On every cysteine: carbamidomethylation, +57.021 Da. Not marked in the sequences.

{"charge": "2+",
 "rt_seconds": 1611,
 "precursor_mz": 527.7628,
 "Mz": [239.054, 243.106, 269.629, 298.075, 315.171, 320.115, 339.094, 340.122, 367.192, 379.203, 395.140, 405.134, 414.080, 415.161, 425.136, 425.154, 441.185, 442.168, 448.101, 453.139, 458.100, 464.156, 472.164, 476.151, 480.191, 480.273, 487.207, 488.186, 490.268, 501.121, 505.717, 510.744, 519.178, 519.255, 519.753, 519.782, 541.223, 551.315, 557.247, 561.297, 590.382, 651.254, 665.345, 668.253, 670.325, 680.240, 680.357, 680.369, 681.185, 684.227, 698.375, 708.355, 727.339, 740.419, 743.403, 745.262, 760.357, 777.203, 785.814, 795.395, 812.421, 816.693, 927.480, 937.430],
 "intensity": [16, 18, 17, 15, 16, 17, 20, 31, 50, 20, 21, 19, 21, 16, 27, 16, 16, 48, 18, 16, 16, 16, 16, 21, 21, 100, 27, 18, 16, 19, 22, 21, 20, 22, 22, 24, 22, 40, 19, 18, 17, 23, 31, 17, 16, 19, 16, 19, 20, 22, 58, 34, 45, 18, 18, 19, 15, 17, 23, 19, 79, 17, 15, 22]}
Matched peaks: [(367.19, "y3+ +GYK"), (480.27, "y4+ +L"), (551.32, "y5+ +A"), (698.38, "y6+ +F"), (812.42, "y7+ +N"), (243.11, "b2+ +QN"), (795.40, "y7-NH3+"), (340.12, "b3-NH3+"), (557.25, "b5-H2O+"), (670.33, "b6-H2O+"), (727.34, "b7-H2O+"), (519.26, "parent-NH3++"), (519.75, "parent-NH3++ isotope")]
Peptide candidates:
1. QNNFALGYK (0.99)
PTMs: none; Cleavages seen: 5 of 8; Neutral mass: 1053.511 Da; Residues the ladder does not order: Q1-N2, G7-K9

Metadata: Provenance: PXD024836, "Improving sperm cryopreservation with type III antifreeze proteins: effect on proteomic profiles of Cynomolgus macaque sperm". Experimental condition: organism: Macaca fascicularis; material: sperm. Digest: trypsin. Instrument for these spectra: timsTOF Pro.